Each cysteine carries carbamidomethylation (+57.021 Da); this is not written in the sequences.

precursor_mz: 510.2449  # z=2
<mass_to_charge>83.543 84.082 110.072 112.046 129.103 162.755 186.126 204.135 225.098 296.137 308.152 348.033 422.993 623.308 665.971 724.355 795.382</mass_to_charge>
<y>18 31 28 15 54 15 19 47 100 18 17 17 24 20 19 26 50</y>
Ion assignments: y2 +GK at 204.14, y6 at 724.36, y7 +A at 795.38, b2 +SH at 225.10, b3 +A at 296.14, y1-H2O at 129.10, Imm-K-NH3 at 84.08, Imm-H at 110.07
Best candidate: SHAEYVEGK
Reliability: 0.90
Modifications: none | Molecular formula: C44H66N12O16 | Error: +3.2 ppm | Bond coverage: 3 of 8

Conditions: Source species: Pseudomonas aeruginosa BWHPSA046. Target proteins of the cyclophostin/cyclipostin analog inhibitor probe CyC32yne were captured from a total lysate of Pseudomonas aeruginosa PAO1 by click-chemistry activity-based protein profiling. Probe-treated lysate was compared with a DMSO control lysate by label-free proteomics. Recorded for this sample: strain: PAO1; material: total cell lysate; extract: streptavidin enrichment of desthiobiotin-clicked proteins. Peptides were generated by digestion with trypsin. The instrument was Q Exactive Plus. Multiply charged fragments may be listed at their singly charged m/z, since the data were charge-deconvoluted.